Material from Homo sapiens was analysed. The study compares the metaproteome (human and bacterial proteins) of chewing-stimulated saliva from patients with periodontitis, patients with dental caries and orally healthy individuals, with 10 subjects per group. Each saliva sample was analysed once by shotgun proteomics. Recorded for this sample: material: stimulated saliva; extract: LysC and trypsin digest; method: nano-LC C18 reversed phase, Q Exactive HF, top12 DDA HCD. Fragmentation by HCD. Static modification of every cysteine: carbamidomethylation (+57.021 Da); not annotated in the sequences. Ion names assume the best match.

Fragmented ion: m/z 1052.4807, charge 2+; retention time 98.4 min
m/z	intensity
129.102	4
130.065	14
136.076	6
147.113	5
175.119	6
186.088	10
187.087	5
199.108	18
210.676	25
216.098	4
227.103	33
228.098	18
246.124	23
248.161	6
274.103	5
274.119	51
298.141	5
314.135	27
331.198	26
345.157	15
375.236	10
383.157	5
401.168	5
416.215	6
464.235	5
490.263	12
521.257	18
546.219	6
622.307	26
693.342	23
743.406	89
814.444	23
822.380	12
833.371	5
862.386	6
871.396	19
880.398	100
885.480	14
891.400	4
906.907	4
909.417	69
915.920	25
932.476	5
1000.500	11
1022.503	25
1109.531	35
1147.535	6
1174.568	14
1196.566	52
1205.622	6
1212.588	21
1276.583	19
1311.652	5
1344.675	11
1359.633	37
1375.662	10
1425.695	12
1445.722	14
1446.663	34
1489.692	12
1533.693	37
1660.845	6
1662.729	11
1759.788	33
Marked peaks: 880.398 = y17^2, 909.417 = y9, 1196.566 = y12, 274.119 = b2, 1533.693 = y15, 1359.633 = y13, 1109.531 = y11, 1446.663 = y14, 1759.788 = y17, 227.103 = int(PE), 314.135 = int(PES), 622.307 = y6, 1022.503 = y10, 915.920 = y18^2, 246.124 = a2, 693.342 = y7, 871.396 = y17-H2O^2, 199.108 = int(PE-CO), 521.257 = y5, 345.157 = b3, 822.380 = y8, 1662.729 = y16, 248.161 = y2, 136.076 = immonium Y, 274.103 = int(GSE), 147.113 = y1, 298.141 = int(APE), 464.235 = y4, 401.168 = int(PESS), 891.400 = y9-H2O, 129.102 = y1-H2O, 906.907 = y18-H2O^2
Rank 1: SWAPESSYSSISEATGSETK [good, 90%]
Modifications: none
Precursor mass error: +8.9 ppm
Share of listed intensity explained: 64%
Source protein: Platelet-activating factor acetylhydrolase IB subunit beta (PAFAH1B1, P43034)
Protein's organism: Homo sapiens
Observed mass: 2102.947 Da
Order taken from the database: S1-W2, S17-E18